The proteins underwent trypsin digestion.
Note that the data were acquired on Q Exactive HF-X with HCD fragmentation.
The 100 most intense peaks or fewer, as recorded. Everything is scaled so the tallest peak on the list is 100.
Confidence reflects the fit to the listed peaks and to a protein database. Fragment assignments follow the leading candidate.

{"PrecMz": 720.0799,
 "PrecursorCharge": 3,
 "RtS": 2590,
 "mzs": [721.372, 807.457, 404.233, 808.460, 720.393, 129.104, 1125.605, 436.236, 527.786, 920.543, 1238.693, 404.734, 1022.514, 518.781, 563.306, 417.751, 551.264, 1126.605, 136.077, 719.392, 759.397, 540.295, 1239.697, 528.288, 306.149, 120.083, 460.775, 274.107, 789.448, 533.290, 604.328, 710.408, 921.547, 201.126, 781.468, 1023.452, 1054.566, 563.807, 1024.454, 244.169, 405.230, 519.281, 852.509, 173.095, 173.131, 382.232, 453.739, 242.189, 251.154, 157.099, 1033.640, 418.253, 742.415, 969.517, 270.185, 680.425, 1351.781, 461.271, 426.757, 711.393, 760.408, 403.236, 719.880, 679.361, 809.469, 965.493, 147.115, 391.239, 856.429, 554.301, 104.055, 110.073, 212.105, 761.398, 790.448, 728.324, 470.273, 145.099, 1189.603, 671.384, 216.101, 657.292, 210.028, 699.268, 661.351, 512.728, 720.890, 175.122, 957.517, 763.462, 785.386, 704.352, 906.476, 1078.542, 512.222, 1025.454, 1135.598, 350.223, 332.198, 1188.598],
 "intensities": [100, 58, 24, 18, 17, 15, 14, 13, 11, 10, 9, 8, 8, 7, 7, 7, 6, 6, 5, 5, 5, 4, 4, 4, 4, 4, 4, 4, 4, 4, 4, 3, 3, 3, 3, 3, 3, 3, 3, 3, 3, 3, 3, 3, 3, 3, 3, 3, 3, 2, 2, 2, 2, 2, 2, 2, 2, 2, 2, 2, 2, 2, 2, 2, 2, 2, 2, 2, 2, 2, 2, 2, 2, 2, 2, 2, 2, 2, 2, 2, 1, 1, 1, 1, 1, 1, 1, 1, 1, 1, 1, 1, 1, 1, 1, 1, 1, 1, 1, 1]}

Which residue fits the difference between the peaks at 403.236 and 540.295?
The gap is 137.059, which matches histidine (H), residue mass 137.059.

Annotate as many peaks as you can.
147.115 y1 +K, 403.236 y4 +QAG, 540.295 y5 +H, 710.408 y7 +GL, 807.457 y8 +P, 404.233 y8++, 920.543 y9 +I, 460.775 y9++, 157.099 b2 +GV, 270.185 b3 +I, 781.468 b8, 391.239 b8++, 852.509 b9 +A, 426.757 b9++, 470.273 b10++ +S, 1054.566 b11 +D, 527.786 b11++, 1125.605 b12 +A, 563.306 b12++, 1238.693 b13 +I, 1351.781 b14 +I, 332.198 b7-NH3++, 763.462 b8-H2O, 382.232 b8-H2O++, 417.751 b9-H2O++, 518.781 b11-H2O++, 554.301 b12-H2O++, 129.104 a2, 242.189 a3, 145.099 internal AT-CO, 173.095 internal AT, 212.105 internal PN, 251.154 internal LH, 274.107 internal ASD, 405.230 internal PGLH, 436.236 internal GLHQ, 533.290 internal PGLHQ, 604.328 internal PGLHQA, 110.073 Imm-H, 404.734 y8++ isotope, 418.253 b9-H2O++ isotope, 519.281 b11-H2O++ isotope, 528.288 b11++ isotope, 563.807 b12++ isotope, 808.460 y8 isotope, 809.469 y8 2nd isotope, 921.547 y9 isotope, 1126.605 b12 isotope, 1239.697 b13 isotope

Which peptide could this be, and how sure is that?
GVIKPNATASDAIIPGLHQAGK (firm, 99%)

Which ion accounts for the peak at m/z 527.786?
m/z 527.786 is identified as b11++, representing the first 11 residues (GVIKPNATASD), charge 2+.

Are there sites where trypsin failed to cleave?
No, none.

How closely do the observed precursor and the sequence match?
Since the calculated m/z is 720.0708, the error works out to +12.6 ppm.

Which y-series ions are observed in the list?
y1, y4, y5, y7, y8 and y9.